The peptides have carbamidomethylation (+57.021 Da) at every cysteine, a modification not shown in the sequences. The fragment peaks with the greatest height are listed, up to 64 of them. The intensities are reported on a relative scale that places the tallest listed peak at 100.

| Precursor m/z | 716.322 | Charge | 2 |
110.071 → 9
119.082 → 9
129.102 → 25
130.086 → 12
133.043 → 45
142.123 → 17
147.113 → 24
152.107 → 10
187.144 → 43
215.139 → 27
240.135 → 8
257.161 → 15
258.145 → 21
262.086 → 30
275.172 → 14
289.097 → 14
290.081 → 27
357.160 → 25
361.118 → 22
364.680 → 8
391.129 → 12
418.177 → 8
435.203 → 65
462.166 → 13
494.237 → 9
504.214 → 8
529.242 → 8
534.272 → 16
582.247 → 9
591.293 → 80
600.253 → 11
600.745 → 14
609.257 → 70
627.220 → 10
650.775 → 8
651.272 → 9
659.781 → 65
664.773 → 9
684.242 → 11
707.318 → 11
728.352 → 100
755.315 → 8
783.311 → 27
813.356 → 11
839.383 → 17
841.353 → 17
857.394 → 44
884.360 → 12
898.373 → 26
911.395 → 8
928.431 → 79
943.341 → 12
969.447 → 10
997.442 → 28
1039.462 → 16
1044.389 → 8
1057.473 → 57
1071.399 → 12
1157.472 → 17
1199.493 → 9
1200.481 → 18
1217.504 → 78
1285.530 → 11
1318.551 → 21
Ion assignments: 110.071 imm H, 129.102 y(1)-H2O, 130.086 y(1)-NH3, 133.043 imm C(cam), 147.113 y(1), 187.144 a(2), 215.139 b(2), 257.161 y(2)-H2O, 258.145 y(2)-NH3, 262.086 int. TC, 275.172 y(2), 289.097 int. CQ, 290.081 int. CE, 357.160 b(3)-H2O, 361.118 int. CEA, 364.680 y(6)^2, 391.129 int. TCE, 418.177 y(3)-NH3, 435.203 y(3), 462.166 int. TCEA, 504.214 b(4), 529.242 y(9)^2, 534.272 y(4), 591.293 y(5), 600.253 y(10)-H2O^2, 600.745 y(10)-NH3^2, 609.257 y(10)^2, 650.775 y(11)-H2O^2, 651.272 y(11)-NH3^2, 659.781 y(11)^2, 707.318 p-H2O^2, 728.352 y(6), 813.356 a(7), 839.383 y(7)-H2O, 841.353 b(7), 857.394 y(7), 898.373 b(8), 928.431 y(8), 969.447 a(9), 997.442 b(9), 1039.462 y(9)-H2O, 1057.473 y(9), 1157.472 b(10), 1199.493 y(10)-H2O, 1200.481 y(10)-NH3, 1217.504 y(10), 1285.530 b(11), 1318.551 y(11)
Proposed peptides:
#1 LTCEAEHGVCQK | 0.99
Modifications: only the fixed ones; Molecular formula: C57H94N18O21S2; Monoisotopic mass: 1430.6282 Da; Explained intensity: 88%; Cleavages seen: 11 of 11

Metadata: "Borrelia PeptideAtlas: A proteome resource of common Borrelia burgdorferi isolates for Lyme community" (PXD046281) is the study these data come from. Species sampled: Borreliella burgdorferi. Sample conditions: run type: fraction series; strain: B31-5A4; extract: total proteome, high pH reversed-phase fractionation; fraction: fraction 10.